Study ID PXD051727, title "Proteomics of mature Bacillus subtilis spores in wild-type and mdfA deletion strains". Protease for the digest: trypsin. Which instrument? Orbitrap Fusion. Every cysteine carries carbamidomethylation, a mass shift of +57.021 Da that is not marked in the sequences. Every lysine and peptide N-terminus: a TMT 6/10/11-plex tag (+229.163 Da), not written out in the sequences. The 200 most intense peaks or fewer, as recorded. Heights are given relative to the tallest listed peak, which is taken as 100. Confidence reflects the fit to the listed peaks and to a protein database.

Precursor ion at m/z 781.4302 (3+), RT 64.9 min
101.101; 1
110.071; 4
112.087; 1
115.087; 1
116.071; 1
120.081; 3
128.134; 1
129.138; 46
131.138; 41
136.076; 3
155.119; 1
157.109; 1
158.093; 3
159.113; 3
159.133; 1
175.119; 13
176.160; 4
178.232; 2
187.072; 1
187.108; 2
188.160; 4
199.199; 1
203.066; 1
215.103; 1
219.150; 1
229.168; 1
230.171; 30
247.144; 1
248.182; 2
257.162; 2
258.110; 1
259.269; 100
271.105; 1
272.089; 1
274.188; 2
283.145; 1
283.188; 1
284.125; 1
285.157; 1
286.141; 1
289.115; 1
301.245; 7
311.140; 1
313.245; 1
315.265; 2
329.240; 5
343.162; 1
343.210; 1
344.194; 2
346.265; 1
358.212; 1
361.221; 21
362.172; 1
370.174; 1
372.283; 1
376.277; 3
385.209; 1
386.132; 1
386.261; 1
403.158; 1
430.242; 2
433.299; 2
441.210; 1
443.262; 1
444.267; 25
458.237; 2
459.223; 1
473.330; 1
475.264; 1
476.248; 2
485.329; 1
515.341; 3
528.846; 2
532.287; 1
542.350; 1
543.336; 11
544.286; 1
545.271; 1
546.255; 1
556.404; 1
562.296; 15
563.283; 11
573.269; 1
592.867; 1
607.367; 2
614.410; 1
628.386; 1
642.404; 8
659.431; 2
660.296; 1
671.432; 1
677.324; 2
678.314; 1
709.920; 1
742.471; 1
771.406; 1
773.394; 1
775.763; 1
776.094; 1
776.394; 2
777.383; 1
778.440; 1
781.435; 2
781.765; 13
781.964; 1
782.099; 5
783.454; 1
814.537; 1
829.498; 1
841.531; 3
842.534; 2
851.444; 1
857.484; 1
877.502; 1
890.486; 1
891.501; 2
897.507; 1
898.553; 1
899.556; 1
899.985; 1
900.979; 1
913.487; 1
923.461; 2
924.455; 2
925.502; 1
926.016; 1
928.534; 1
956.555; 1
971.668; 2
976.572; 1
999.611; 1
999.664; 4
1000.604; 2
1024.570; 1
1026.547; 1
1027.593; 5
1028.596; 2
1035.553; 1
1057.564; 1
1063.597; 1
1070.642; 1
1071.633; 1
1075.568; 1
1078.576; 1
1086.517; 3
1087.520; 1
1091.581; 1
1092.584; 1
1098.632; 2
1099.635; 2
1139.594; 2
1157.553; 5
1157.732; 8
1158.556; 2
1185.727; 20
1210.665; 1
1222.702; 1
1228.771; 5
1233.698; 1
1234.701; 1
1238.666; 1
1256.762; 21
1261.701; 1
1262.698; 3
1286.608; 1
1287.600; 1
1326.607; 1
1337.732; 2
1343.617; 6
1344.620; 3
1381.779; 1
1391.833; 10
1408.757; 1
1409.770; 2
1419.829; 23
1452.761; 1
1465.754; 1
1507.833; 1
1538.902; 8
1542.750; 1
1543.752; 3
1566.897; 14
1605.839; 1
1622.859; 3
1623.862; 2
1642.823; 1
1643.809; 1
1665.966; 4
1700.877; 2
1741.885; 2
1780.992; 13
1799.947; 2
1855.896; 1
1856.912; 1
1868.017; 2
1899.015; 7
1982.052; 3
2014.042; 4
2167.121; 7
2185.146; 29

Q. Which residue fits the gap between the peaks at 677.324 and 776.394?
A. Observed difference: 99.070. Matching residue: valine (V). Residue mass: 99.068.

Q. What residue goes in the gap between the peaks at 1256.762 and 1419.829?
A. Gap: 163.067 | Match: tyrosine (Y) | Residue mass: 163.063

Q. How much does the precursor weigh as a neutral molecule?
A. Using (m/z − 1.00728) × 3, the mass is 2341.269 Da.

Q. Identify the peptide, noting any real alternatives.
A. VDVVKGEAYFVDSNSVR - 99%

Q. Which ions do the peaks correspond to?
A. 112.09 -> Imm-R-NH3, 120.08 -> Imm-F, 128.13 -> reporter ion, 129.14 -> reporter ion, 131.14 -> reporter ion, 136.08 -> Imm-Y, 157.11 -> y1-H2O, 158.09 -> y1-NH3, 159.11 -> internal-SV-CO, 175.12 -> y1, 187.07 -> internal-GE, 187.11 -> internal-SV, 203.07 -> internal-DS, 215.10 -> internal-DV, 219.15 -> internal-FV-CO, 230.17 -> cleaved tag, 247.14 -> internal-FV, 257.16 -> y2-NH3, 258.11 -> internal-GEA, 271.11 -> internal-SNS-H2O, 274.19 -> y2, 283.15 -> internal-YF-CO, 289.12 -> internal-SNS, 301.25 -> a1, 311.14 -> internal-YF, 329.24 -> b1, 343.21 -> y3-H2O, 344.19 -> y3-NH3, 361.22 -> y3, 362.17 -> internal-FVD, 444.27 -> b2, 458.24 -> y4-NH3, 475.26 -> y4, 515.34 -> a3, 528.85 -> b6^2, 543.34 -> b3, 544.29 -> y5-H2O, 545.27 -> y5-NH3, 556.40 -> internal-VVK, 562.30 -> y5, 614.41 -> a4, 642.40 -> b4, 660.30 -> y6-NH3, 671.43 -> internal-DVVK, 677.32 -> y6, 775.76 -> precursor-NH3^3, 776.09 -> precursor-NH3^3 iso1, 776.39 -> y7, 781.44 -> precursor^3, 923.46 -> y8, 925.50 -> b13-H2O^2, 971.67 -> a5, 999.66 -> b5, 1026.55 -> b15-NH3^2, 1086.52 -> y9, 1087.52 -> y9 iso1, 1157.55 -> y10, 1157.73 -> a7, 1158.56 -> y10 iso1, 1185.73 -> b7, 1228.77 -> a8, 1256.76 -> b8, 1286.61 -> y11, 1326.61 -> y12-NH3, 1343.62 -> y12, 1344.62 -> y12 iso1, 1391.83 -> a9, 1419.83 -> b9, 1538.90 -> a10, 1566.90 -> b10, 1665.97 -> b11, 1700.88 -> y13, 1780.99 -> b12, 1799.95 -> y14, 1868.02 -> b13, 1899.02 -> y15, 1982.05 -> b14, 2014.04 -> y16